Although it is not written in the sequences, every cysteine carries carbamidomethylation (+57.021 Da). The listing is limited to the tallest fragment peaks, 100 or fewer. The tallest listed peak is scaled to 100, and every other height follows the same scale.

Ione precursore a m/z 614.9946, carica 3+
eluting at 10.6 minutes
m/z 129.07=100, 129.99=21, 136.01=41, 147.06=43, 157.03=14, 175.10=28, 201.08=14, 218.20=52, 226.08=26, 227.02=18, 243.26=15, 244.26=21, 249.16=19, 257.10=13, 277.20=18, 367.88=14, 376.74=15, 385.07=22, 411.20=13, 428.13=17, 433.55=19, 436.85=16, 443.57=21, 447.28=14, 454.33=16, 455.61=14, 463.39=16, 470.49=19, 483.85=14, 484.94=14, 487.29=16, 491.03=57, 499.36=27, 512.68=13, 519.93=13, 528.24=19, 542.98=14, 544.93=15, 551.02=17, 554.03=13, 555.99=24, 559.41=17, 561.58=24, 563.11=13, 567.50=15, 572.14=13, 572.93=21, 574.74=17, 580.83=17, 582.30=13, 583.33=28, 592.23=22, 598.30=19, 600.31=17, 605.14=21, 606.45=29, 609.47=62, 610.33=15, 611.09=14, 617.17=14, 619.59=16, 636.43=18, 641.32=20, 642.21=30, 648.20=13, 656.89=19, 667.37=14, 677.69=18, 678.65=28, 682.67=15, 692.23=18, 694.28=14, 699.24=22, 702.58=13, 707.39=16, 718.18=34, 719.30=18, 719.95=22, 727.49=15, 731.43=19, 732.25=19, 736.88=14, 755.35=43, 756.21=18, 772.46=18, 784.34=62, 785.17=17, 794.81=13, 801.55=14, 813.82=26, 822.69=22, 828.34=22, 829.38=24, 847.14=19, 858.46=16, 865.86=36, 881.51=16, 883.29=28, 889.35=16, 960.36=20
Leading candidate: RIEELNKNQTGNVEAK, probability 99%
Elemental formula: C76H131N25O28
Precursor mass error: +1.3 ppm
Intensity explained: 22%
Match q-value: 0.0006
Residues whose order the peaks leave open: R1-I2, G11-E14
Identified fragments:
a_1 or y_1-H2O: 129.07
y_2: 218.20
b_6: 755.35
y_1: 147.06
b_2²⁺: 136.01
y_7: 718.18
b_8²⁺: 499.36
b_5: 641.32
y_9: 960.36
b_4: 528.24
y_7+i: 719.30
b_6+i: 756.21
y_10²⁺: 544.93
y_6: 617.17

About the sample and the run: Organisms in this study: Drosophila melanogaster and Homo sapiens. Enzymatic digestion was performed using trypsin. Note that the instrument was Orbitrap Fusion. Fragment masses are of low resolution, good to about 0.5 m/z.